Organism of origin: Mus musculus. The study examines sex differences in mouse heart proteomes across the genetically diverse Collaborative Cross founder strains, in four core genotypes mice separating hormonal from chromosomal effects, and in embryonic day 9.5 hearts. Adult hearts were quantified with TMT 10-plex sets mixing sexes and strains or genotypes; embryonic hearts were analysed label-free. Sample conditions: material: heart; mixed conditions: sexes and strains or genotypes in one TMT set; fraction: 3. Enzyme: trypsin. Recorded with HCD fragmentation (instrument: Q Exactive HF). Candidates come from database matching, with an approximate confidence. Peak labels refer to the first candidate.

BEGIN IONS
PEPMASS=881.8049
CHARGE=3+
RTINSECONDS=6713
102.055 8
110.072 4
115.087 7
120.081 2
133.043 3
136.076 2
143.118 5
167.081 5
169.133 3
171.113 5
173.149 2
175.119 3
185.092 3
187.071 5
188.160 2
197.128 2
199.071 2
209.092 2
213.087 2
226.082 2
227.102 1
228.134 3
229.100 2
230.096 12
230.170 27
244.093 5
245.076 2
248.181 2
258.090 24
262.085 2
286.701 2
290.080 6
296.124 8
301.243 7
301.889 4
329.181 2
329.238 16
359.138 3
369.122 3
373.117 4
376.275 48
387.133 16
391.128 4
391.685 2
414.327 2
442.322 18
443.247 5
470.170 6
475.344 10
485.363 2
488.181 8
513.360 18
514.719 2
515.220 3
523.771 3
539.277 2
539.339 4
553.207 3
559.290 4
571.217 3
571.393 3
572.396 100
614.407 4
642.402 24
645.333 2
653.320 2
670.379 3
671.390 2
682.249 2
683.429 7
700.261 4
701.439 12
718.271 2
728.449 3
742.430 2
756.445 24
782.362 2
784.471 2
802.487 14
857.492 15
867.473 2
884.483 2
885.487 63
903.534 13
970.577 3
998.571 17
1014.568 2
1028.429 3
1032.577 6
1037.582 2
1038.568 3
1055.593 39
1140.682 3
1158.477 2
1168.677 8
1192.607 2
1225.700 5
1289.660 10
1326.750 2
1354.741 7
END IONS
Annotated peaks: {"376.275": "y1", "475.344": "y2", "572.396": "y3", "286.701": "y3^2+", "701.439": "y4", "802.487": "y5", "903.534": "y6", "1032.577": "y7", "1192.607": "y8", "1289.660": "y9", "645.333": "y9^2+", "329.238": "b1", "442.322": "b2", "513.360": "b3", "642.402": "b4", "756.445": "b5", "885.487": "b6", "998.571": "b7", "1055.593": "b8", "1168.677": "b9", "1225.700": "b10", "1354.741": "b11", "683.429": "y4-H2O", "784.471": "y5-H2O", "1014.568": "y7-H2O", "867.473": "b6-H2O", "1037.582": "b8-H2O", "1038.568": "b8-NH3", "301.243": "a1", "414.327": "a2", "485.363": "a3", "614.407": "a4", "728.449": "a5", "857.492": "a6", "970.577": "a7", "1140.682": "a9", "1326.750": "a11", "143.118": "internal-IG-CO", "169.133": "internal-PV-CO", "171.113": "internal-IG", "187.071": "internal-GE", "197.128": "internal-PV", "209.092": "internal-EP-H2O", "226.082": "internal-EN-H2O", "227.102": "internal-EP", "228.134": "internal-GIG", "230.096": "internal-PC(cam)-CO", "244.093": "internal-EN", "258.090": "internal-PC(cam)", "262.085": "internal-C(cam)E-CO", "290.080": "internal-C(cam)E", "369.122": "internal-EPC(cam)-H2O", "373.117": "internal-C(cam)ET-H2O", "387.133": "internal-EPC(cam)", "391.128": "internal-C(cam)ET", "488.181": "internal-PC(cam)ET", "718.271": "internal-PC(cam)ETTE", "102.055": "immonium E", "133.043": "immonium C(cam)", "230.170": "tag ion"}
Peptide call: (tmt)-VLAENEIGIGEPC(cam)ETTEPVK(tmt)
Assignment confidence: 99%
Mods: a TMT 6/10/11-plex tag on the N-terminus, carbamidomethylation on C13 and a TMT 6/10/11-plex tag on K20
Calculated monoisotopic mass: 2642.3879 Da
Precursor mass error: +1.9 ppm
Cleavages seen: 19 of 19
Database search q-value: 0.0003